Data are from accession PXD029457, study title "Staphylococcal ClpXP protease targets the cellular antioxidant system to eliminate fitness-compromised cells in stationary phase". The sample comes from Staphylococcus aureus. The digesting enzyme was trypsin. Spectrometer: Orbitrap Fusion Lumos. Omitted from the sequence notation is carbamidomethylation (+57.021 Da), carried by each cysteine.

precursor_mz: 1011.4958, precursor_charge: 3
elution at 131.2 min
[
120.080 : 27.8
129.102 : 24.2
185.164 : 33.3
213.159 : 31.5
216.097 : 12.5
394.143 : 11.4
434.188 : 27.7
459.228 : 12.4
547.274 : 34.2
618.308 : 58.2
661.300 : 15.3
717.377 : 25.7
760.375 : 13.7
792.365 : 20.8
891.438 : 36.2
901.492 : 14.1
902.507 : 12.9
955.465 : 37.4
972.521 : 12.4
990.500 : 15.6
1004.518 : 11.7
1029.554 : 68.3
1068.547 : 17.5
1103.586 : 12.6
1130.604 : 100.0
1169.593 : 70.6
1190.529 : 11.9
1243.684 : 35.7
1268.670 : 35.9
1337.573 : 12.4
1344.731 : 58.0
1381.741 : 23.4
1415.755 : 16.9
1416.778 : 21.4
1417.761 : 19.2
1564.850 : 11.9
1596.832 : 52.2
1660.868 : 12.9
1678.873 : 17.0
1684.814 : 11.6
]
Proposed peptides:
  GVQGM[+15.9949]NTLEEDFVSQLVTLSTHDHVLF [90%]
Elemental formula: C133H206N34O45S
Calculated mass: 3031.4597 Da
Error: +1.9 ppm
Explained intensity: 29%
Backbone bonds with an ion: 7 of 26
Specificity: one end was not made by the enzyme
Stretches of unproven order: G1-F12, S14-Q15, S20-F27
Assigned peaks:
y8: 955.465
y9: 1068.547
y10: 1169.593
y11: 1268.670
y12: 1381.741
y14: 1596.832
b12: 1337.573
y15-NH3: 1678.873
a2: 129.102
imm(F): 120.080